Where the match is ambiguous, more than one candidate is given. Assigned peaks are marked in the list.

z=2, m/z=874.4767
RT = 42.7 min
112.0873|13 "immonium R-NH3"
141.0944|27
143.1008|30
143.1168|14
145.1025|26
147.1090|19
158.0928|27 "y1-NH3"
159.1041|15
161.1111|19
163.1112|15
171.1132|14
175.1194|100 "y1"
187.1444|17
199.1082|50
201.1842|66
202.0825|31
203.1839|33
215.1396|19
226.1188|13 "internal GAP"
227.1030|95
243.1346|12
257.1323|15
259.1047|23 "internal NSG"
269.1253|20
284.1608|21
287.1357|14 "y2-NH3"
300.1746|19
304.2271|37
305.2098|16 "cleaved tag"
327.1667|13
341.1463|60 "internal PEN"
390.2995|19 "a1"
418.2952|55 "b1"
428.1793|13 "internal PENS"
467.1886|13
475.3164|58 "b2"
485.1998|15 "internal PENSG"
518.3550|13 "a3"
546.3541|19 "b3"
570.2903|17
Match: (+304.21)-LGAPENSGISTLER
How sure: very likely, 90%
Next best: none in contention
Elemental formula: C67[13C]7H126N21[15N]O26
Protein match: FERM, ARHGEF and pleckstrin domain-containing protein 1 (Farp1, F1LYQ8)
Protein positions: 14-27

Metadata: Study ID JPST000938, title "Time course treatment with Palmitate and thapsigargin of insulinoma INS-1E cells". This one is from Rattus rattus. Sample details: material: INS-1E insulinoma cells; strain: INS-1E. Protease used: trypsin. MS instrument: LTQ Orbitrap Velos | fragmentation: HCD.